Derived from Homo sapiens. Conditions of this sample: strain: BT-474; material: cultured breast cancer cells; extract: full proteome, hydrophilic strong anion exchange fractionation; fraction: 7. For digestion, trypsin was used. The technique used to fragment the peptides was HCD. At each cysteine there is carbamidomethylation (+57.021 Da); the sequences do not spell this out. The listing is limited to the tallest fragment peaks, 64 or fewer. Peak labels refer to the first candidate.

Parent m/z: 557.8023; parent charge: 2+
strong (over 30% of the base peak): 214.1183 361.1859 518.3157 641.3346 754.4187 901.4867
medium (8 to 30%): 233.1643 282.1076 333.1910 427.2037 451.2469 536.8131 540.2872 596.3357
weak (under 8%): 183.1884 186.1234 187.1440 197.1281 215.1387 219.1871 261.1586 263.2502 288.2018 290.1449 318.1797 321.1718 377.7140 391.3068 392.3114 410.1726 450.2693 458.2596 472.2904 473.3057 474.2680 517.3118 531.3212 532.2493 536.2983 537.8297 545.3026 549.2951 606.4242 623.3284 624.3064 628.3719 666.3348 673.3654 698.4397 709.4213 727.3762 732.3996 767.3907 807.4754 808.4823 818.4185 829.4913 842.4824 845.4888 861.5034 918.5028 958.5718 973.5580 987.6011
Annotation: {"290.1449": "y2 +DR", "427.2037": "y3 +H", "540.2872": "y4 +I", "641.3346": "y5 +T", "321.1718": "y5++", "754.4187": "y6 +I", "377.7140": "y6++", "901.4867": "y7 +F", "451.2469": "y7++", "214.1183": "b2 +(carb)-GL", "361.1859": "b3 +F", "474.2680": "b4 +I", "410.1726": "y3-NH3", "623.3284": "y5-H2O", "624.3064": "y5-NH3", "186.1234": "a2", "333.1910": "a3", "187.1440": "int(IT-CO)", "197.1281": "int(IT-H2O)", "215.1387": "int(IT)", "233.1643": "int(LF-CO)", "261.1586": "int(LF)"}
Putative peptide: (carb)-GLFITIHDR (confident, 99%)
Chemical formula: C50H79N15O14
Theoretical neutral mass: 1113.5931 Da
Mass error: -2.7 ppm
Matched intensity: 64%
From protein: NADP-dependent malic enzyme (ME1, P48163)
Location: 122-130
Observed mass: 1113.590 Da